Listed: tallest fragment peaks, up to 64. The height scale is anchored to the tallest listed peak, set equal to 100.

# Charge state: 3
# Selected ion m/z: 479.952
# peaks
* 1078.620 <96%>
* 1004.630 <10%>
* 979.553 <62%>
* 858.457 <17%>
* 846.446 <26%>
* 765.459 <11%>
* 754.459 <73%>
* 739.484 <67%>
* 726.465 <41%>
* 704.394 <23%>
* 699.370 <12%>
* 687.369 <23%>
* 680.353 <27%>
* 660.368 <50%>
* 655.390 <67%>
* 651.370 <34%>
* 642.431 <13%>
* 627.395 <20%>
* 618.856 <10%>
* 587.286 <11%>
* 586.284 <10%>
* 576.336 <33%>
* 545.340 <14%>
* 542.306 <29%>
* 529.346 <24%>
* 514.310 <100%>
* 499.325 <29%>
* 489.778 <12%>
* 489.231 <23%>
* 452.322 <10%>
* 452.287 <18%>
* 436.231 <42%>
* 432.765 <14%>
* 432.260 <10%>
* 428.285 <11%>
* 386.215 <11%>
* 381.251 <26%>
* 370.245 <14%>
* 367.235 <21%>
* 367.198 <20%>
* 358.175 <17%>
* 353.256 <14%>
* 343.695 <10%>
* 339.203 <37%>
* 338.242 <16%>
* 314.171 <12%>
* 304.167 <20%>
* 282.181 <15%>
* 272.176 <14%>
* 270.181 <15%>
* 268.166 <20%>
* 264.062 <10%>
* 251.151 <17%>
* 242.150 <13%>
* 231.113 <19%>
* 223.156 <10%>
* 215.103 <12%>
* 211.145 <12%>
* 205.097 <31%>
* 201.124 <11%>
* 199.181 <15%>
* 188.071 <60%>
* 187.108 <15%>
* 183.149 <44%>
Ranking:
1) KGSTDPIPILQLR, highly likely
Mods: none; Elemental formula: C64H112N18O19; Theoretical neutral mass: 1436.8351 Da; Share of listed intensity explained: 10%; Protein: MAP-homologous protein 1 (MHP1, P43638); Taxon: Saccharomyces cerevisiae; Precursor neutral mass: 1436.834 Da; Order taken from the database: K1-D5, L10-R13
Interpreted peaks: y4 (529.35) | y5 (642.43) | y6 (739.48) | y6++ (370.25) | b5 (489.23) | b6 (586.28) | b7 (699.37)

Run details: organism=Saccharomyces cerevisiae. Strep-Tactin affinity pull-down eluates reduced (TCEP), alkylated (IAA), S-trap tryptic digestion, OASIS desalting; nano-LC C18 (50 cm) 90 min gradient, data-dependent HCD on Orbitrap Fusion Lumos. Sample conditions: material: affinity pull-down eluate. The peptides result from digestion with trypsin. These spectra were measured on Orbitrap Fusion Lumos. These are deconvoluted peaks, so an ion of higher charge, the precursor included, can appear at its 1+ m/z.